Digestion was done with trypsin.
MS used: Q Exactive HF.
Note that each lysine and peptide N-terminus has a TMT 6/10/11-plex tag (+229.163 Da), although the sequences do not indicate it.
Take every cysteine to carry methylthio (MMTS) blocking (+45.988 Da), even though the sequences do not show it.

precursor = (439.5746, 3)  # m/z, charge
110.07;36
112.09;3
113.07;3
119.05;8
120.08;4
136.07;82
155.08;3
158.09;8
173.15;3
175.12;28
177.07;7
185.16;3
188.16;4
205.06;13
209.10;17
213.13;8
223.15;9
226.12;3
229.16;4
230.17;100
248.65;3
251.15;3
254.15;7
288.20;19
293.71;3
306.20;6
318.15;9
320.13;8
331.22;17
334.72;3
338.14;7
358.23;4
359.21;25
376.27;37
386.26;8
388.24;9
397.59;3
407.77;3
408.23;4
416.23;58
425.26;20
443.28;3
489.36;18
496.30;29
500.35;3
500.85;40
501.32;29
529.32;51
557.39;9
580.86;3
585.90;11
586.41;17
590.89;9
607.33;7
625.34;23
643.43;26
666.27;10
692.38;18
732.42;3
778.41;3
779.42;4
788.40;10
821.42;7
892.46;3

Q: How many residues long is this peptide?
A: 9 amino acid residues.

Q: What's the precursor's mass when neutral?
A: (m/z − 1.00728) × 3 = 1315.702 Da.

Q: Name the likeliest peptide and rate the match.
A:
1. EGIYEAHIR, probability 99%

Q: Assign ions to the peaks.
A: 175.12 y1; 288.20 y2; 425.26 y3; 213.13 y3^2; 496.30 y4; 248.65 y4^2; 625.34 y5; 788.40 y6; 359.21 b1; 416.23 b2; 529.32 b3; 692.38 b4; 821.42 b5; 892.46 b6; 158.09 y1-NH3; 408.23 y3-NH3; 607.33 y5-H2O; 331.22 a1; 388.24 a2; 501.32 a3; 209.10 AH internal; 223.15 HI-CO internal; 251.15 HI internal; 320.13 EAH-H2O internal; 338.14 EAH internal; 110.07 imm. H; 112.09 imm. R-NH3; 136.07 imm. Y; 230.17 tag ion

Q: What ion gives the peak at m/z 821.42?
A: mz=821.42; ion=b5; description=the first 5 residues (EGIYE), charge 1+

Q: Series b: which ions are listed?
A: b1, b2, b3, b4, b5 and b6.

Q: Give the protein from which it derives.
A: H(+)/Cl(-) exchange transporter 3 (Clcn3, P51791, Mus musculus), residues 627 to 635 (shared; other genes: 1).

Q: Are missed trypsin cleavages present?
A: No missed sites.